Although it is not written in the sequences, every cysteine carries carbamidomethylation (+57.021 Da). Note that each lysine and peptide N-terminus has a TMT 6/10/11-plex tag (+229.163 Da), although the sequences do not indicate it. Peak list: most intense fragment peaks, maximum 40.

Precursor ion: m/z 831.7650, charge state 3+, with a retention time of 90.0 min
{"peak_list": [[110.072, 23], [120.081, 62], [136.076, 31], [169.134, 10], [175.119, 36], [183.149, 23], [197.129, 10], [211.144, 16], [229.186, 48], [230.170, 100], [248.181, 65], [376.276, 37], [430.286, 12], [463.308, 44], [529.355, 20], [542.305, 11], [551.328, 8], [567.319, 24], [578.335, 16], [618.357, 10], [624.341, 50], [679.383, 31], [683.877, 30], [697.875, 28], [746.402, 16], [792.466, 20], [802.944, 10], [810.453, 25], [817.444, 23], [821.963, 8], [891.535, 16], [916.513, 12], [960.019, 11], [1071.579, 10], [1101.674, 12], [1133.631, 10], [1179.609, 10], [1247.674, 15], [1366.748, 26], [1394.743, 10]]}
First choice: TVVCQVAEEINTDLIIM(+15.99)GSR 90%
Modified residues: oxidation on M17
Chemical formula: C102[13C]4H182N27[15N]O36S2
Monoisotopic mass: 2492.2818 Da
Backbone bonds with an ion: 5 of 19
Order not fixed by the main ion series: T1-V2, C4-Q5, A7-S19
Peak identities:
175.119	y1
230.170	cleaved tag
430.286	b2
529.355	b3
817.444	b5
916.513	b6
1071.579	y10-CH4SO
Probably co-isolated: RLPNFFENFPIVLTDSK, charge 3, m/z 832.47; its peaks: y1 376.276, y2 463.308, y3 578.335, y4 679.383, y5 792.466, y6 891.535, y8 1101.674, b7 1133.631, b8 1247.674, b9 1394.743

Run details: Material from Synechococcus elongatus PCC 7942 = FACHB-805 was analysed. Recorded for this sample: strain: PCC 7942; method: TMT labelling, nanoLC-MS/MS Q Exactive HF-X, HCD DDA; mixed conditions: uninduced, 2 h induced, 4 h induced degron system (3 replicates each). Peptides were generated by digestion with trypsin.